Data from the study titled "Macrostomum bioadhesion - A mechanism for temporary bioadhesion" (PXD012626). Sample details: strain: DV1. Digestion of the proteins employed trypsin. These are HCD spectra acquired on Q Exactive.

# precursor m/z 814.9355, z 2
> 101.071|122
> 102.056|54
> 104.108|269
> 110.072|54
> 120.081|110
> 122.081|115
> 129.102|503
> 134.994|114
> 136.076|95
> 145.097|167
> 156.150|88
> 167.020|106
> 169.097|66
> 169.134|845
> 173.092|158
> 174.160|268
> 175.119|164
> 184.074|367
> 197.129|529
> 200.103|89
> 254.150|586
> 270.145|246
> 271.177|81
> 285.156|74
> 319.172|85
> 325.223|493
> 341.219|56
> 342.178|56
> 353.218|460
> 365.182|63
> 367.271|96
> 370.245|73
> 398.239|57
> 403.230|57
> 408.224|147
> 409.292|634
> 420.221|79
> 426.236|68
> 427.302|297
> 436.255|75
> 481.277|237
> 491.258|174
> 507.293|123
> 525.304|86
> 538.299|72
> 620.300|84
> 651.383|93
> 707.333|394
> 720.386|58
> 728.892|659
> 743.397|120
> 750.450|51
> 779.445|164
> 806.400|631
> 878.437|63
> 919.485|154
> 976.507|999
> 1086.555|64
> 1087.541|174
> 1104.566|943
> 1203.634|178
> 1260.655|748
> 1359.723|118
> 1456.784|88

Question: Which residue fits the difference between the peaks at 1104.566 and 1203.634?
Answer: The peaks are 99.068 apart, matching valine (V) with residue mass 99.068.

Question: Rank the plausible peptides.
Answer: TAPVGVQGIVSEATGSR
Reliability: 99%

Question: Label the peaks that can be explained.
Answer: 101.071 (immonium Q); 102.056 (immonium E); 145.097 (a2); 169.097 (int(AP)); 169.134 (int(PV-28)); 173.092 (b2); 175.119 (y1); 197.129 (int(PV)); 254.150 (int(PVG)); 270.145 (b3); 285.156 (int(GVQ)); 319.172 (y3); 342.178 (int(GVQG)); 353.218 (int(PVGV)); 398.239 (a5); 408.224 (b5-18); 420.221 (y4); 426.236 (b5); 481.277 (int(PVGVQ)); 491.258 (y5); 507.293 (b6-18); 525.304 (b6); 538.299 (int(PVGVQG)); 620.300 (y6); 707.333 (y7); 720.386 (y15-17^2); 728.892 (y15^2); 806.400 (y8); 919.485 (y9); 976.507 (y10); 1086.555 (y11-18); 1087.541 (y11-17); 1104.566 (y11); 1203.634 (y12); 1260.655 (y13); 1359.723 (y14); 1456.784 (y15)

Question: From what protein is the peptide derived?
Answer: SH3_10 domain-containing protein (A0A1I8HNL6), residues 1541 to 1557.

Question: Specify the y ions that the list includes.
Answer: y1, y3, y4, y5, y6, y7, y8, y9, y10, y11, y12, y13, y14 and y15.